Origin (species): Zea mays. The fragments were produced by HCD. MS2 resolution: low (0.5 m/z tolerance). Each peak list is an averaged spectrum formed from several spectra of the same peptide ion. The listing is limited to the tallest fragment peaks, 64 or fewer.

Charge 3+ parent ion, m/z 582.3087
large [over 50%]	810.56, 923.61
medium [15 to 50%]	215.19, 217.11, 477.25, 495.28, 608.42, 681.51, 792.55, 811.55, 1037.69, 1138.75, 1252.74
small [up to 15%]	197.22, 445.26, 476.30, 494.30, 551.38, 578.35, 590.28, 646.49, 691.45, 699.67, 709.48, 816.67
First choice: LTDYDTLLENIHGLK
Match confidence: 99%
Modifications: none
Theoretical neutral mass: 1743.9043 Da
Peak assignments:
- b_2-H2O, 197.22
- b_2, 215.19
- b_4-NH3, 476.30
- b_5, 608.42
- b_11^2, 646.49
- y_6, 681.51
- b_6-H2O, 691.45
- y_12-H2O^2, 699.67
- b_6, 709.48
- y_7-H2O, 792.55
- y_7, 810.56
- y_7 13C, 811.55
- y_14^2, 816.67
- y_8, 923.61
- y_11, 1252.74